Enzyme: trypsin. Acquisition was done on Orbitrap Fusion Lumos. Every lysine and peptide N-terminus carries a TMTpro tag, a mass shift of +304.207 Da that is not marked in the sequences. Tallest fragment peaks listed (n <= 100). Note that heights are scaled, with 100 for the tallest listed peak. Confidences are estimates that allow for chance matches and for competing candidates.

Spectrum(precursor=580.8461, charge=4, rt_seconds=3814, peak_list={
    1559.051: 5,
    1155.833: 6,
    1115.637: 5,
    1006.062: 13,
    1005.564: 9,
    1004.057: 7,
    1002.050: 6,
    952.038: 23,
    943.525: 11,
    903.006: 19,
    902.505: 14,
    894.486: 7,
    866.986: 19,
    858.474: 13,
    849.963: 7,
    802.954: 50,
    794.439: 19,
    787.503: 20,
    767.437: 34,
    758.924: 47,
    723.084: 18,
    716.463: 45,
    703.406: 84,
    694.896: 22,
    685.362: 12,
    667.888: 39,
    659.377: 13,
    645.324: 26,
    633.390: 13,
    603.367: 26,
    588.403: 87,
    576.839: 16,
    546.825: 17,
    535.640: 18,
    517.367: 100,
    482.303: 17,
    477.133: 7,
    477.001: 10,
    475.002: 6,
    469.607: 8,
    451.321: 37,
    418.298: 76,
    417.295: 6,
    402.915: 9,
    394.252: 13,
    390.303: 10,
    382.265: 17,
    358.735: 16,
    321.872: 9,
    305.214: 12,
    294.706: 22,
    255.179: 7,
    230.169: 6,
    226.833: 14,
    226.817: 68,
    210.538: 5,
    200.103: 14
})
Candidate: IVAQAQAEIEAERKR
Estimated confidence: 99%
Could also be: n/a
Molecular formula: C88[13C]14H176N26[15N]4O30
Theoretical neutral mass: 2319.3520 Da
Observed mass: 2319.355 Da
Order not fixed by the main ion series: A11-E12, R13-R15
Interpreted peaks: 517.37 is b2; 588.40 is b3; 703.41 is y9++; 418.30 is b1; 802.95 is y11++; 758.92 is y10-NH3++; 716.46 is b4; 667.89 is y8++; 767.44 is y10++; 603.37 is y7++; 952.04 is y14++; 694.90 is y9-NH3++; 787.50 is b5; 794.44 is y11-NH3++; 903.01 is y13++ iso1; 866.99 is y12++; 535.64 is y11+++; 382.27 is y3++; 546.83 is y6++; 482.30 is y5++; 902.51 is y13++; 200.10 is internal AQ; 659.38 is y8-NH3++; 858.47 is y12-NH3++; 305.21 is whole tag; 943.53 is y14-NH3++; 390.30 is a1; 321.87 is y5+++; 255.18 is y3+++; 1115.64 is b8